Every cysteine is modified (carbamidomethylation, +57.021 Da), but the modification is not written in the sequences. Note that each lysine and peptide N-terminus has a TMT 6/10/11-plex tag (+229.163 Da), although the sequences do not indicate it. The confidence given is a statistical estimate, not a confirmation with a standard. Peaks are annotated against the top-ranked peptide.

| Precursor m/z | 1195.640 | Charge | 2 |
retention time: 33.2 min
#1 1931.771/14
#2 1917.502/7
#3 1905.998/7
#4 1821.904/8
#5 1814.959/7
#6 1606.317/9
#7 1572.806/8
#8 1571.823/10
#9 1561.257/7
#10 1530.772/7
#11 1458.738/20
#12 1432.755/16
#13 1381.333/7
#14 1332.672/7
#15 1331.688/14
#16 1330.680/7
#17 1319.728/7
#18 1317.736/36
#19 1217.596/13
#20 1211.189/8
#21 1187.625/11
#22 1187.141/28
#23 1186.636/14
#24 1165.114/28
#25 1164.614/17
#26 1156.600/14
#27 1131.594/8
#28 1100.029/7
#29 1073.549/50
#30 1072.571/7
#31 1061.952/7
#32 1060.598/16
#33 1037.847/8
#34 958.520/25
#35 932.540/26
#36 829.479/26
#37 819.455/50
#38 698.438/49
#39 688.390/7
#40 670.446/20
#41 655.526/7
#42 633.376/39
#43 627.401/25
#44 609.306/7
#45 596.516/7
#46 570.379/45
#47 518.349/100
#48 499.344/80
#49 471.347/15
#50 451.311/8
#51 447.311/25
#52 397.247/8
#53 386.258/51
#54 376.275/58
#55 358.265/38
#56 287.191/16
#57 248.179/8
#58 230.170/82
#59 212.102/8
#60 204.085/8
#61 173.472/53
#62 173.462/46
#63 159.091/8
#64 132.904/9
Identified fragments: 376.275 y1 +K, 447.311 y2 +A, 518.349 y3 +A, 633.376 y4 +D, 819.455 y5 +W, 932.540 y6 +L, 1060.598 y7 +Q, 1317.736 y10 +GSL, 1432.755 y11 +D, 287.191 b1 +G, 386.258 b2 +V, 499.344 b3 +I, 570.379 b4 +A, 627.401 b5 +G, 698.438 b6 +A, 829.479 b7 +M, 958.520 b8 +E, 1073.549 b9 +D, 1217.596 b11 +GS, 1330.680 b12 +L, 1458.738 b13 +Q, 1571.823 b14 +L, 358.265 a2, 471.347 a3, 670.446 a6, 1186.636 p-18^2+, 159.091 imm. W, 230.170 cleaved tag, 1187.141 p-18^2+ 13C
Top candidate: GVIAGAMEDGSLQLWDAAK
Estimated confidence: 0.99
Close rivals: n/a
PTMs: only the fixed ones
Bonds covered: 17 of 18
Source protein: Protein transport protein SEC31 (CTHT_0002660, G0RZE3)
Location: 86-104
Species: Chaetomium thermophilum
Neutral mass: 2389.265 Da
Stretches of unproven order: G10-S11

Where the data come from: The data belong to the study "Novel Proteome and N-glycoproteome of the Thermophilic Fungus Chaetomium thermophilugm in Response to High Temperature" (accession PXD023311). Species sampled: Thermochaetoides thermophila. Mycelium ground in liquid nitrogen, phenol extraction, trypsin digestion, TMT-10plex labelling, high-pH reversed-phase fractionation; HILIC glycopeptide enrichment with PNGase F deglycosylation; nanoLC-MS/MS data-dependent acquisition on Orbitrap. The sample: strain: CGMCC 3.17990; material: mycelium; medium: CCM medium; time: 3 days growth; temperature: 30, 50 and 55 °C mixed in one TMT set; fraction: 3. enzyme=trypsin. Spectra were recorded on Q Exactive Plus using HCD fragmentation.